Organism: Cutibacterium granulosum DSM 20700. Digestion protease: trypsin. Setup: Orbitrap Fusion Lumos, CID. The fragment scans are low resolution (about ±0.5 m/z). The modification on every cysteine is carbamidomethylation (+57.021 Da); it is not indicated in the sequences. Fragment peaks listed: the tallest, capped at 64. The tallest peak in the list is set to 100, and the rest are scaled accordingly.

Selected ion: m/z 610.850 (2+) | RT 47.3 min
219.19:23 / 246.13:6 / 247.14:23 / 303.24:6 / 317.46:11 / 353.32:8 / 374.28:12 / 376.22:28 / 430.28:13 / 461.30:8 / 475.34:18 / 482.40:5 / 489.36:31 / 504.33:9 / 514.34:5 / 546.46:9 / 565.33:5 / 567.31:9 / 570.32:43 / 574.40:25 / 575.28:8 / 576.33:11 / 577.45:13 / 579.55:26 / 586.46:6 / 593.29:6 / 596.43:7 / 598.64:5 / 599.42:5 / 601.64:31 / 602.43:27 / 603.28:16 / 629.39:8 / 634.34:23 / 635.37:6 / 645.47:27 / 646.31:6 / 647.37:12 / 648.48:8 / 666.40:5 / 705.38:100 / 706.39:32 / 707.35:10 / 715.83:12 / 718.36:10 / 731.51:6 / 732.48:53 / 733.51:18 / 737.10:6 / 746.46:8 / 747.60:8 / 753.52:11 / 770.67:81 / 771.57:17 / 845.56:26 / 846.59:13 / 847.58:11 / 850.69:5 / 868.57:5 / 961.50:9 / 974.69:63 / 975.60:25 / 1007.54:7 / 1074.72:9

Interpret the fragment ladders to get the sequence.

The precursor sits at m/z 610.850 with charge 2+, so the neutral mass is 1219.685 Da.

The y ions, taken from the C-terminus, build up from water plus a proton (19.018):
y2 246.13: +227.11 = possibly A + R, or K/Q + V, or L/I + N
y3 303.24: +57.11 = G
y4 374.28: +71.04 = A
y5 475.34: +101.06 = T
y6 574.40: +99.06 = V
y7 645.47: +71.07 = A
y8 732.48: +87.01 = S
y9 845.56: +113.08 = L/I
y10 974.69: +129.13 = E
Last y ion to MH+: 246.00 = possibly D + M, or F + V, or M(+15.99) + V

The b-ion series, read from the N-terminus, with a start of 1.007 (one proton):
b2 247.14: +246.13 = possibly D + M, or F + V, or M(+15.99) + V
b3 376.22: +129.08 = E
b4 489.36: +113.14 = L/I
b5 576.33: +86.97 = S
b6 647.37: +71.04 = A
b7 746.46: +99.09 = V
b ion 1074.72: +328.26 = an open gap
From the last b ion to the whole peptide (MH+, less water): 127.96 = K/Q

Joining the ladders at b 1074.72 and y 246.13: 99.15 = V

From these steps alone: (246.13 Da)ELSAVTAGV(K/Q). Each L may be isoleucine.

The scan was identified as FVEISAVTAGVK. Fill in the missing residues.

246.13: FV, 246.137 by calculation
Its calculated mass is 1219.681 Da, and the precursor gives 1219.685.

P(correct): 99%
Fragment assignments: 246.13 -> y2, 303.24 -> y3, 374.28 -> y4, 475.34 -> y5, 574.40 -> y6, 645.47 -> y7, 732.48 -> y8, 845.56 -> y9, 974.69 -> y10, 247.14 -> b2, 376.22 -> b3, 489.36 -> b4, 576.33 -> b5, 647.37 -> b6, 746.46 -> b7, 1074.72 -> b11, 629.39 -> b6-H2O, 219.19 -> a2, 461.30 -> a4, 601.64 -> p-H2O²⁺, 575.28 -> y6+i, 646.31 -> y7+i, 733.51 -> y8+i, 846.59 -> y9+i